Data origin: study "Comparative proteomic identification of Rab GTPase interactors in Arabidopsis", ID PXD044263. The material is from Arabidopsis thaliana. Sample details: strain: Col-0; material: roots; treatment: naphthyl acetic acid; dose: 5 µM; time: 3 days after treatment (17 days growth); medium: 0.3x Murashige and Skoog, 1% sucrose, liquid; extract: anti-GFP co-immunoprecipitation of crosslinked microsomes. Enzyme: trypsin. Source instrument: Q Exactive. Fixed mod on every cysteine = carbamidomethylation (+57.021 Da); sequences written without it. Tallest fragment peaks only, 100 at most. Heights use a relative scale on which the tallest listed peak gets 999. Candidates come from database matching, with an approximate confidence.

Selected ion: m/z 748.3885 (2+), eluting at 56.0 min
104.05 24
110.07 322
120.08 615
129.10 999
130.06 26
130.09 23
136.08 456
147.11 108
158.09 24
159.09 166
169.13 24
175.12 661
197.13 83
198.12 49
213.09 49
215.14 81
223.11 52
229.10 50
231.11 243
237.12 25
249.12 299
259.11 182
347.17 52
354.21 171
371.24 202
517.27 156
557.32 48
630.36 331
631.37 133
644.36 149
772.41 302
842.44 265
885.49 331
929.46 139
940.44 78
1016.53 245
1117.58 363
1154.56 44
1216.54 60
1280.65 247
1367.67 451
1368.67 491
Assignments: Imm-M = 104.05, Imm-Y = 136.08, y1-17 = 158.09, Imm-W = 159.09, PV-28 internal = 169.13, y1 = 175.12, PV internal = 197.13, b2-18 = 198.12, y3-17 = 354.21, y3 = 371.24, y4 = 557.32, y5 = 644.36, y6 = 772.41, y7 = 885.49, y8 = 1016.53, y9 = 1117.58, y10 = 1280.65, y11 = 1367.67, y11 iso1 = 1368.67
Candidate peptides:
1) KSYTMLQSWPVR - 0.99
PTMs: none | Calculated mass: 1494.7653 Da | Intensity explained: 51% | Bonds covered: 10 of 11 | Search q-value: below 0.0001 | Observed mass: 1494.762 Da | Order taken from the database: P10-V11
Probably co-isolated: EFGDDSPDLGLGDR (2+), giving y3 = 347.17, y5 = 517.27, y6 = 630.36, y8 = 842.44, y9 = 929.46, y12 = 1216.54